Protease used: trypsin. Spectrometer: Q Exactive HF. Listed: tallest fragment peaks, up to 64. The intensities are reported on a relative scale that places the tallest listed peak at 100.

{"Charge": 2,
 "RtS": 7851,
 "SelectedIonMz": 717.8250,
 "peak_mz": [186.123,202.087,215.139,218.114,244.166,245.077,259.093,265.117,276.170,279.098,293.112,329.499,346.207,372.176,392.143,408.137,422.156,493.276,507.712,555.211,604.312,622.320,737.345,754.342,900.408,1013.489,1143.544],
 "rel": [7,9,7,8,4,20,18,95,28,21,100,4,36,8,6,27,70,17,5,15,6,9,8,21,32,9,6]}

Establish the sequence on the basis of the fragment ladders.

Precursor at m/z 717.8250 and 2+, hence neutral mass 1433.635 Da.

y series | from C-terminus | start H2O + H+ (19.018):
y2 218.114: +199.096 = maybe A + Q; order not shown
y3 346.207: +128.093 = K
y4 493.276: +147.069 = F
y5 622.320: +129.044 = E
y6 737.345: +115.025 = D
y7 900.408: +163.063 = Y
y8 1013.489: +113.081 = L/I
Subtracting the last y ion from MH+: 421.15 = residues left unassigned

b ions read from the N-terminal end; the starting point is a proton (1.007):
b2 293.112: +292.105 = maybe E + Y; order not shown
b3 422.156: +129.044 = E

What the steps support is <292.105>ELYDEFK<199.096>; they leave the rest open. L = Leu or Ile.

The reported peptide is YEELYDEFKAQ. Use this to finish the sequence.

292.105 Da is YE, whose residues add up to 292.106.
199.096 Da is AQ, whose residues add up to 199.096.
Its calculated mass is 1433.635 Da, and the precursor gives 1433.635.

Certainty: high, 99%
Matched peaks: y2 at 218.11; internal-DE at 245.08; internal-EE at 259.09; a2 at 265.12; internal-FK at 276.17; internal-YD at 279.10; b2 at 293.11; y3 at 346.21; internal-EEL at 372.18; internal-DEF at 392.14; internal-YDE at 408.14; b3 at 422.16; y4 at 493.28; internal-YDEF at 555.21; y5-H2O at 604.31; y5 at 622.32; y6 at 737.35; y7 at 900.41; y8 at 1013.49